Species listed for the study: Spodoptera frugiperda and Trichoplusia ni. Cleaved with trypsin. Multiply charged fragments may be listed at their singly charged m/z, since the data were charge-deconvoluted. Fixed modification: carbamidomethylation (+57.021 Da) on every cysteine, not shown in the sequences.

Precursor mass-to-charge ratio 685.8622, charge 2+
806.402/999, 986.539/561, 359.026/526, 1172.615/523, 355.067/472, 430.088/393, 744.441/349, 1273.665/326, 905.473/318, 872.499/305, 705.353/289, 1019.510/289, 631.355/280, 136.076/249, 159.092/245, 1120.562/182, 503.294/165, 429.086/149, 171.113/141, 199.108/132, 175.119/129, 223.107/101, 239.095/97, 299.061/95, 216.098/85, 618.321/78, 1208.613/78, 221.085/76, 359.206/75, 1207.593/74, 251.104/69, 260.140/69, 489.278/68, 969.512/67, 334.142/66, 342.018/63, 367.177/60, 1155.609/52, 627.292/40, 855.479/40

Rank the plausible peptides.
PTWNQIQSQLR (0.99)

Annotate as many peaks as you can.
159.092 (immonium W) | 171.113 (a2) | 175.119 (y1) | 199.108 (b2) | 216.098 (internal QS) | 367.177 (b3-H2O) | 503.294 (y4) | 627.292 (b5) | 631.355 (y5) | 744.441 (y6) | 855.479 (y7-NH3) | 872.499 (y7) | 969.512 (y8-NH3) | 986.539 (y8) | 1172.615 (y9) | 1273.665 (y10)

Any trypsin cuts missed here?
It has none.

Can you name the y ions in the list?
y1, y4, y5, y6, y7, y8, y9 and y10.

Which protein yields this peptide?
Peptidyl-prolyl cis-trans isomerase (LOC126912208, A0A2H1WPA7, Spodoptera frugiperda), residues 2 to 12; number of other genes with the same peptide: 1.